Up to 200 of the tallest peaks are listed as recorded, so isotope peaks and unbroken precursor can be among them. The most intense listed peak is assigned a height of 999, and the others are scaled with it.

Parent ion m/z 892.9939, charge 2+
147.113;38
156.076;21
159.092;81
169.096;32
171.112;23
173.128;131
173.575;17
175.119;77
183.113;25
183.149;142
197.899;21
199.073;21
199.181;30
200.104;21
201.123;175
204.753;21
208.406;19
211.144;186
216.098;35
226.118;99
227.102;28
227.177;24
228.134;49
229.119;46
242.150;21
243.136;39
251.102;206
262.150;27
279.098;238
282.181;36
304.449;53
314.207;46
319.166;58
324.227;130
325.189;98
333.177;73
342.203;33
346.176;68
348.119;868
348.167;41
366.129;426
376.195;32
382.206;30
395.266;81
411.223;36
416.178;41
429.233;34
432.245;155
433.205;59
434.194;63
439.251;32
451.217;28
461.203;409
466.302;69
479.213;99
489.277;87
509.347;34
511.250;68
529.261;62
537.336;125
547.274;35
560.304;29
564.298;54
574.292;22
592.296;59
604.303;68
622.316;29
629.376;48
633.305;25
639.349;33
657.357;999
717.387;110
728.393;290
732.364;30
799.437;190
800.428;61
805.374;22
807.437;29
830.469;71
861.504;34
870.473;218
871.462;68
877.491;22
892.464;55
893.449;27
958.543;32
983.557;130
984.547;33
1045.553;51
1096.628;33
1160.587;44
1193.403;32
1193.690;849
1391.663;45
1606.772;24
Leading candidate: DYSLLPLLAAAPQVGEK (very strong, 99%)
Mods: none
Calculated monoisotopic mass: 1783.9720 Da
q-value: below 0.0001
Protein's organism: Homo sapiens
Order not shown by the fragments: D1-Y2, G15-E16
Peak assignments:
y(1)	147.11
y(3)	333.18
y(4)	432.25
y(5)	560.30
y(6)	657.36
y(7)	728.39
y(8)	799.44
y(9)	870.47
y(10)	983.56
y(11)	1096.63
y(12)	1193.69
b(2)	279.10
b(3)	366.13
b(4)	479.21
b(5)	592.30
y(6)-H2O	639.35
b(3)-H2O	348.12
b(4)-H2O	461.20
b(5)-H2O	574.29
a(2)	251.10
a(4)	451.22
internal AP	169.10
internal SL-CO	173.13
internal SL-H2O	183.11
internal LP-CO	183.15
internal LL-CO	199.18
internal SL	201.12
internal LP	211.14
internal PQ	226.12
internal LL	227.18
internal QV	228.13
internal SLL	314.21
internal LLP	324.23
internal PQV	325.19
internal PQVG	382.21
internal PLLA	395.27
internal PLLAA	466.30
internal PQVGE	511.25
internal PLLAAA	537.34

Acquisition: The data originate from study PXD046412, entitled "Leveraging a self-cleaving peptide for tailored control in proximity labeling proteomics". The material is from Homo sapiens. The study tests a T2A self-cleaving peptide and a non-cleavable mutant as matched controls for TurboID proximity labeling, so that the protein of interest is present in both experimental and control setups. It is applied to find interactors of the glucocorticoid receptor and the SARS-CoV-2 nucleocapsid and NSP7 proteins in doxycycline-inducible human cells. Experimental condition: material: cells; extract: streptavidin pull-down of biotinylated proteins. Protein digestion was performed with trypsin. What were the spectra measured on? Q Exactive HF. Where isotope peaks gave a fragment's charge, it was converted to its singly charged m/z.